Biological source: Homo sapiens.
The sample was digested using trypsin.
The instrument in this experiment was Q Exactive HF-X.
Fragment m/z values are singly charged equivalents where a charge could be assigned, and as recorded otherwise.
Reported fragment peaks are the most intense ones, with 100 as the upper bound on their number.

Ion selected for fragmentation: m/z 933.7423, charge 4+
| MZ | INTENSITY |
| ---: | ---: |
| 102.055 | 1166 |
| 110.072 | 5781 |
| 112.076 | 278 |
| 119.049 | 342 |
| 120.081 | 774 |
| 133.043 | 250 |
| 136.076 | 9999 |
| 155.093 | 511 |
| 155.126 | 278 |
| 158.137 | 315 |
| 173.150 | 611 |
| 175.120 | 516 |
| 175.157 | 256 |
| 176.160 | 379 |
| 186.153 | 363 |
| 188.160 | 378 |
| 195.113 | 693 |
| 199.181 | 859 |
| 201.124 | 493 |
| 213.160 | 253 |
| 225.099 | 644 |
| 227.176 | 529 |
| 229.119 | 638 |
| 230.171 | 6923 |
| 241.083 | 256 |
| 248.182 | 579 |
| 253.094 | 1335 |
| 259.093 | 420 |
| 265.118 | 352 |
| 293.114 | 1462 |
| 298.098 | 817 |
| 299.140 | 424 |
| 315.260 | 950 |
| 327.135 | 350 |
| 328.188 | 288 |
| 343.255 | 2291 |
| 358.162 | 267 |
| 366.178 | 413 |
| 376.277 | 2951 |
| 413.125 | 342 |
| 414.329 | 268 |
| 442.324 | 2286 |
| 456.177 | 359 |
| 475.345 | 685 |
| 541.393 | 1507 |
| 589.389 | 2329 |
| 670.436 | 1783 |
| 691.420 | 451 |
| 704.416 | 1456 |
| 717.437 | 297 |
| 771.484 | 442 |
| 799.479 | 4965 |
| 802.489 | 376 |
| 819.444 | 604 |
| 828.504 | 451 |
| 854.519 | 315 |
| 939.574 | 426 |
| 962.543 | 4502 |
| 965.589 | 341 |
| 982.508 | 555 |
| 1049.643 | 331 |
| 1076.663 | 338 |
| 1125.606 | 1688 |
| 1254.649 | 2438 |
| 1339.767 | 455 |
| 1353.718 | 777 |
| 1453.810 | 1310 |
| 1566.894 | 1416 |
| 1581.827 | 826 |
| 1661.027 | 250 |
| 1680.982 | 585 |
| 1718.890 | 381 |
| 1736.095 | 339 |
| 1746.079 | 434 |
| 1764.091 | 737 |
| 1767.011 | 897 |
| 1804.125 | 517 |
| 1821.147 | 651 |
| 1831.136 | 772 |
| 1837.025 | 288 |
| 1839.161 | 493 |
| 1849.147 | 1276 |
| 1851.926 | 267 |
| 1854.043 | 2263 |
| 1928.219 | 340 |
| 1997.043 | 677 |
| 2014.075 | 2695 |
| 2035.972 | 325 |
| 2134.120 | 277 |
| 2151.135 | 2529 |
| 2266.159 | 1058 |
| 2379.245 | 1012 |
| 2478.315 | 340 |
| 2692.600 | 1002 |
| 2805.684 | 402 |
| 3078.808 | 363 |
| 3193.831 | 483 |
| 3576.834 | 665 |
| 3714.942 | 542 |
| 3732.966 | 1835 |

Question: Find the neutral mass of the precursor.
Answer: From (m/z − 1.00728) × 4 we get 3730.940 Da.

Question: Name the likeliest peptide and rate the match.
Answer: [TMT6plex]-LVVEEYYEVLDHC[Carbamidomethyl]SSILNK[TMT6plex]YDDNVK[TMT6plex] 0.99

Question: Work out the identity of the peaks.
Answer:
102.055 immonium E
110.072 immonium H
133.043 immonium C(cam)
136.076 immonium Y
199.181 int. IL-CO
201.124 int. SI
213.160 int. VL
225.099 int. DH-CO
227.176 int. IL
229.119 int. VE
230.171 cleaved tag
241.083 int. EE-H2O
253.094 int. DH
259.093 int. EE
265.118 int. EY-CO
293.114 int. EY
298.098 int. HC[Carbamidomethyl]
299.140 int. YY-CO
315.260 a1
327.135 int. YY
328.188 int. VVE
343.255 b1
358.162 int. VEE
366.178 int. LDH
376.277 y1
413.125 int. DHC[Carbamidomethyl]
414.329 a2
442.324 b2
456.177 int. EYY
475.345 y2
541.393 b3
589.389 y3
670.436 b4
704.416 y4
771.484 a5
799.479 b5
819.444 y5
962.543 b6
982.508 y6
1125.606 b7
1254.649 b8
1339.767 y7
1353.718 b9
1453.810 y8
1566.894 y9
1581.827 b11
1718.890 b12
1767.011 y11
1837.025 y12-NH3
1854.043 y12
1997.043 y13-NH3
2014.075 y13
2134.120 y14-NH3
2151.135 y14
2266.159 y15
2379.245 y16
2478.315 y17

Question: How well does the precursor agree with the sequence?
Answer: The expected m/z is 933.7416, making the error +0.8 ppm.